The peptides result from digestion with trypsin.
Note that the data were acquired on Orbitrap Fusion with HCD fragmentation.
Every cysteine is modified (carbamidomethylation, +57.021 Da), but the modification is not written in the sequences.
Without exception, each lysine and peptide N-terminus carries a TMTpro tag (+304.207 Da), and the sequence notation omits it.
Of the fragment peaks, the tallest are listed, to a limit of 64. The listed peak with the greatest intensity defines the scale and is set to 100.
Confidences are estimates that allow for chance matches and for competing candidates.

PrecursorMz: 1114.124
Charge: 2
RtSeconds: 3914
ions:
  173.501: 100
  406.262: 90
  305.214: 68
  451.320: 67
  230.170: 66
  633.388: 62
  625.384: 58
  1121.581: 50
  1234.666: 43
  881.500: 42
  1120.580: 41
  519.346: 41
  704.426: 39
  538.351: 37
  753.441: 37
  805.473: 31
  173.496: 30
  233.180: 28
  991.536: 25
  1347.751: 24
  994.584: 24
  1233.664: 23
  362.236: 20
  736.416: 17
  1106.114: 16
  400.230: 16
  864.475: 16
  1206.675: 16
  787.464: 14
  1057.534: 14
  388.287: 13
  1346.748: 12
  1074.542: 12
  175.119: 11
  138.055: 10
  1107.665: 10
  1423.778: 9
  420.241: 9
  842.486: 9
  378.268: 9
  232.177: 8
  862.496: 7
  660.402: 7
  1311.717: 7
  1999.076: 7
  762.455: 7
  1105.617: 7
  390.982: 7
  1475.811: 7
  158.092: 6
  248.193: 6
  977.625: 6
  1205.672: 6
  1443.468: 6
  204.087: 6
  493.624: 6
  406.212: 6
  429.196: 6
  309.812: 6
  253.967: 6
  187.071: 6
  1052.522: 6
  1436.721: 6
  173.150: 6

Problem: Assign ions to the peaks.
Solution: 451.32 = y1 +K, 538.35 = y2 +S, 625.38 = y3 +S, 753.44 = y4 +Q, 881.50 = y5 +Q, 994.58 = y6 +I, 1107.67 = y7 +I, 406.26 = b1 +T, 519.35 = b2 +L, 633.39 = b3 +N, 704.43 = b4 +A, 805.47 = b5 +T, 862.50 = b6 +G, 991.54 = b7 +E, 1120.58 = b8 +E, 1233.66 = b9 +I, 1346.75 = b10 +I, 736.42 = y4-NH3, 864.48 = y5-NH3, 1347.75 = y9-H2O, 787.46 = b5-H2O, 378.27 = a1, 1205.67 = a9, 1105.62 = p-NH3++, 187.07 = int(GE), 429.20 = int(GEEI), 305.21 = intact tag, 1106.11 = p-NH3++ M+1, 1121.58 = b8 M+1

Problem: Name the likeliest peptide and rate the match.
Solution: TLNATGEEIIQQSSK [99%]

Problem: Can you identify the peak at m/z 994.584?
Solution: At m/z 994.584 the ion is y6, which denotes the last 6 residues (IQQSSK), charge 1+.

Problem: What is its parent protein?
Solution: Dystrophin (Dmd, P11530), residues 2162 to 2176.